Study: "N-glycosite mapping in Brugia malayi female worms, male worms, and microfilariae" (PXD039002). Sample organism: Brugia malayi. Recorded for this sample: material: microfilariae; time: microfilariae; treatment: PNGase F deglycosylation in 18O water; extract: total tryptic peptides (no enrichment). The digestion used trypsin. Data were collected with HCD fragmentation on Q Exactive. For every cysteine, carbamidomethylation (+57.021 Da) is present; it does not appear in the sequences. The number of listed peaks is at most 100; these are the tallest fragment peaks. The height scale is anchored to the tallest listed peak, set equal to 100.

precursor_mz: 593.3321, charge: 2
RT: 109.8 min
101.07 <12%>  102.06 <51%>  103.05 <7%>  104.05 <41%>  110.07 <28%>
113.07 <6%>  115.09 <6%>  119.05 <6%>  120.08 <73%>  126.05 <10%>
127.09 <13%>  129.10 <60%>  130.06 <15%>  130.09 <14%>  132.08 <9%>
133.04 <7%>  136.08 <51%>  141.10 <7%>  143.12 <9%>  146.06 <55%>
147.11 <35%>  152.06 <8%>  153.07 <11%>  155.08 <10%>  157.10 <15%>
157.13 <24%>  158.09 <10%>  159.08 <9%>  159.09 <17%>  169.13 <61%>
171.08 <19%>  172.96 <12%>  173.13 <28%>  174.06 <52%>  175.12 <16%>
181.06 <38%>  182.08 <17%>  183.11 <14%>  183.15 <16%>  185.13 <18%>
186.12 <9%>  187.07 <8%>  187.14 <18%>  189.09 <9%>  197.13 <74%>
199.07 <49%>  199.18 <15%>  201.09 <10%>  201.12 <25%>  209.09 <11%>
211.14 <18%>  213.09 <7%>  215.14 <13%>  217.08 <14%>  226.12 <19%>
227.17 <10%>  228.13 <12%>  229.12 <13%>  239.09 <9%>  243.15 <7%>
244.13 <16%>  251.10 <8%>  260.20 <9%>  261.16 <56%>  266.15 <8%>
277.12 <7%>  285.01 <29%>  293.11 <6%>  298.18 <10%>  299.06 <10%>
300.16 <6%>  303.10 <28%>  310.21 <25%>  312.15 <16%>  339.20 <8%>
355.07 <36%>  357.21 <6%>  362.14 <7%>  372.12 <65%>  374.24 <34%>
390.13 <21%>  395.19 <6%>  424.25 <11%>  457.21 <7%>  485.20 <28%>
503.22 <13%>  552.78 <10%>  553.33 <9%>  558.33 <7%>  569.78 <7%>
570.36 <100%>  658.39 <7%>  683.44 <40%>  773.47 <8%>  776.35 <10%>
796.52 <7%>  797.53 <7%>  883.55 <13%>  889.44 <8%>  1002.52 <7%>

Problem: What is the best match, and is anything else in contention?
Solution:
- (ac)-MESLIPVINK, confident, 99%

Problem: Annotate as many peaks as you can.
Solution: y5 (570.36) | b3-H2O (372.12) | y1-H2O (129.10) | y2 (261.16) | a1 (146.06) | b1 (174.06) | E immonium (102.06) | M immonium (104.05) | y6 (683.44) | y1 (147.11) | y3 (374.24) | b4-H2O (485.20) | b2 (303.10) | int IPV (310.21) | b3 (390.13) | y2-NH3 (244.13) | y1-NH3 (130.09) | b4 (503.22) | y8 (883.55) | int PVIN (424.25) | y5-NH3 (553.33) | a3 (362.14) | y7 isotope (797.53) | y7 (796.52) | y2-H2O (243.15) | y3-NH3 (357.21)

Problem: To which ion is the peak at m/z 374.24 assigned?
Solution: The signal at m/z 374.24 corresponds to y3, namely the last 3 residues (INK), charge 1+.